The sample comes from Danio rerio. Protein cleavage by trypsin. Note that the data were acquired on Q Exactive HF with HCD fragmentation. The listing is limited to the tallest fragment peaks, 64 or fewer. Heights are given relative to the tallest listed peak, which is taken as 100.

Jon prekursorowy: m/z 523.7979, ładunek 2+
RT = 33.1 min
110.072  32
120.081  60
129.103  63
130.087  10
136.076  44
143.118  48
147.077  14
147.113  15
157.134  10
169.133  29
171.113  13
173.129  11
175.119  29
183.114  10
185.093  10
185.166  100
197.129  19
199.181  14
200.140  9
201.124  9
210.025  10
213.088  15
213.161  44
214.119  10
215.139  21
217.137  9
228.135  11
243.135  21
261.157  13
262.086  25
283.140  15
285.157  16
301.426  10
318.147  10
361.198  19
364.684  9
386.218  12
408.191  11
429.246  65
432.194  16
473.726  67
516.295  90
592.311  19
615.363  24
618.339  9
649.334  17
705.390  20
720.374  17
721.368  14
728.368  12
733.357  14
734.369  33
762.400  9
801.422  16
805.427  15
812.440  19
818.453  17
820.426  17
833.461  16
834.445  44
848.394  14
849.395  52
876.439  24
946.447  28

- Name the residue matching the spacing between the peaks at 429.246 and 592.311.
  The residue mass of tyrosine (Y) is 163.063, which matches the gap of 163.065.

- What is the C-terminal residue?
  Lysine (K)

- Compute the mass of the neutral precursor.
  That works out to 1045.581 Da: (m/z − 1.00728) × 2.

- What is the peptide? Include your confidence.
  {"VIELYPANK": "near certain"}

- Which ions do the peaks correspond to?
  m/z 185.166: a2
m/z 429.246: y4
m/z 129.103: y1-18
m/z 213.161: b2
m/z 834.445: y7
m/z 136.076: imm. Y
m/z 705.390: y6
m/z 592.311: y5
m/z 147.113: y1
m/z 283.140: internal-PAN
m/z 261.157: y2
m/z 130.087: y1-17